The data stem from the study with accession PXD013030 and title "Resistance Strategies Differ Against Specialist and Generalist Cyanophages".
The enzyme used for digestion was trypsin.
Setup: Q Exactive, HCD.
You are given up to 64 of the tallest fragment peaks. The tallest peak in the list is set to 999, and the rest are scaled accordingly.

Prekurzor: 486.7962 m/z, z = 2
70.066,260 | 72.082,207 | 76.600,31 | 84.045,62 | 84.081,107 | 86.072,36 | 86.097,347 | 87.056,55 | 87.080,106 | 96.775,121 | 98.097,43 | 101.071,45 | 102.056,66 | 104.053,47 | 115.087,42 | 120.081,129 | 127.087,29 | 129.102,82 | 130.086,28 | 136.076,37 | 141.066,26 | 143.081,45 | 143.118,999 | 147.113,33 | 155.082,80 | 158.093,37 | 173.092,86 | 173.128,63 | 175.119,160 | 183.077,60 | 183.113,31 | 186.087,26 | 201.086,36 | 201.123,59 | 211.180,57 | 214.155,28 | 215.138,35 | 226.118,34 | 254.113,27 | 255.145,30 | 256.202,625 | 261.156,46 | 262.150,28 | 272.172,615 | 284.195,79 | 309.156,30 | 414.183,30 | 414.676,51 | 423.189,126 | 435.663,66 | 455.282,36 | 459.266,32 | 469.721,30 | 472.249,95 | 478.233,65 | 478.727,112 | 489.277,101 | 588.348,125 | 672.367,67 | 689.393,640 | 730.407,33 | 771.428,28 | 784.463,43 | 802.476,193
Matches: {"[Carbamidomethyl]-LLTVNLSR": "probable, 85%", "anything else": "outside chance, 15%"}
PTMs: carbamidomethylation on the N-terminus; Formula: C42H77N13O13; Mass error: +1.5 ppm; Bonds covered: 6 of 7; Order not fixed by the main ion series: N5-L6
Peaks accounted for: 175.119 y1; 262.150 y2; 489.277 y4; 588.348 y5; 689.393 y6; 802.476 y7; 284.195 b2; 158.093 y1-NH3; 472.249 y4-NH3; 672.367 y6-NH3; 784.463 y7-H2O; 143.118 a1; 256.202 a2; 173.128 int. TV-CO; 183.113 int. TV-H2O; 201.123 int. TV; 215.138 int. LT; 72.082 immonium V; 86.097 immonium L/I; 87.056 immonium N